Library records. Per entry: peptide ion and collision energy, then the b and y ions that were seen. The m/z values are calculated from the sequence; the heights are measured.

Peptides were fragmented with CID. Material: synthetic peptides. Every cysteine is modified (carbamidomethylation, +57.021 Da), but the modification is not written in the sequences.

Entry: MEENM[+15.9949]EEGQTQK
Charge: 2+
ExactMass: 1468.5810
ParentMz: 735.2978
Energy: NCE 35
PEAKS
• 1338.548 3.0% = y11
• 1323.483 18.0% = b11
• 1209.505 36.0% = y10
• 1195.424 13.0% = b10
• 1094.376 30.0% = b9
• 1080.463 55.0% = y9
• 966.318 34.0% = b8
• 909.296 38.0% = b7
• 819.384 56.0% = y7
• 780.254 15.0% = b6
• 690.342 49.0% = y6
• 669.778 11.0% = y11^2+
• 651.211 24.0% = b5
• 605.256 36.0% = y10^2+
• 561.299 100.0% = y5
• 504.176 21.0% = b4
• 483.713 3.0% = y8^2+
• 390.133 14.0% = b3
• 376.219 49.0% = y3
• 275.171 7.0% = y2
• 261.090 15.0% = b2
END

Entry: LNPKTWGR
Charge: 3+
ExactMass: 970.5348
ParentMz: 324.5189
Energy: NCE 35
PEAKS
• 519.267 2.0% = y4
• 429.733 7.0% = y7^2+
• 372.711 100.0% = y6^2+
• 232.140 2.0% = y2
• 228.134 19.0% = b2
• 175.119 2.0% = y1
END

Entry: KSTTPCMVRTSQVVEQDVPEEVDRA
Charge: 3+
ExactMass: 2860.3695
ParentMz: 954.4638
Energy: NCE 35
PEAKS
• 1704.841 2.0% = b15
• 1612.781 1.0% = y14
• 1575.798 3.0% = b14
• 1484.723 3.0% = y13
• 1476.730 2.0% = b13
• 1386.668 5.0% = b24^2+
• 1385.654 11.0% = y12
• 1377.661 2.0% = b12
• 1367.145 60.0% = y24^2+
• 1323.629 23.0% = y23^2+
• 1308.618 17.0% = b23^2+
• 1286.586 20.0% = y11
• 1273.105 17.0% = y22^2+
• 1251.104 3.0% = b22^2+
• 1249.603 3.0% = b11
• 1222.581 80.0% = y21^2+
• 1201.570 7.0% = b21^2+
• 1174.054 2.0% = y20^2+
• 1162.571 1.0% = b10
• 1157.543 16.0% = y10
• 1137.049 7.0% = b20^2+
• 1094.039 7.0% = y19^2+
• 1072.527 2.0% = b19^2+
• 1061.523 5.0% = b9
• 1029.485 22.0% = y9
• 1028.519 4.0% = y18^2+
• 1024.001 44.0% = b18^2+
• 978.985 6.0% = y17^2+
• 974.467 48.0% = b17^2+
• 916.953 10.0% = b16^2+
• 914.458 57.0% = y8
• 905.422 9.0% = b8
• 900.934 18.0% = y16^2+
• 852.924 23.0% = b15^2+
• 850.410 4.0% = y15^2+
• 815.389 100.0% = y7
• 806.354 5.0% = b7
• 788.403 25.0% = b14^2+
• 742.865 2.0% = y13^2+
• 738.869 16.0% = b13^2+
• 718.337 6.0% = y6
• 693.331 2.0% = y12^2+
• 689.334 4.0% = b12^2+
• 675.313 3.0% = b6
• 643.797 1.0% = y11^2+
• 625.305 2.0% = b11^2+
• 589.294 13.0% = y5
• 581.789 1.0% = b10^2+
• 579.275 3.0% = y10^2+
• 515.282 1.0% = b5
• 460.251 6.0% = y4
• 457.733 2.0% = y8^2+
• 418.230 2.0% = b4
• 408.198 1.0% = y7^2+
END

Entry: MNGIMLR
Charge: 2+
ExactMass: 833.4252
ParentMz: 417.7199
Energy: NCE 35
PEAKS
• 703.392 41.0% = y6
• 660.321 2.0% = b6
• 589.349 100.0% = y5
• 547.237 1.0% = b5
• 532.328 13.0% = y4
• 419.243 11.0% = y3
• 352.200 3.0% = y6^2+
• 303.112 10.0% = b3
• 288.203 13.0% = y2
• 246.091 32.0% = b2
• 175.119 21.0% = y1
END

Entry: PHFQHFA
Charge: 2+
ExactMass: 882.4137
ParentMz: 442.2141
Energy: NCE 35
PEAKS
• 786.368 3.3% = y6
• 649.309 50.0% = y5
• 647.305 34.8% = b5
• 510.246 5.4% = b4
• 502.241 4.3% = y4
• 397.690 100.0% = b6^2+
• 393.688 47.8% = y6^2+
• 382.187 3.3% = b3
• 374.182 12.0% = y3
• 325.158 3.3% = y5^2+
• 324.156 16.3% = b5^2+
• 237.123 20.7% = y2
• 235.119 46.7% = b2
END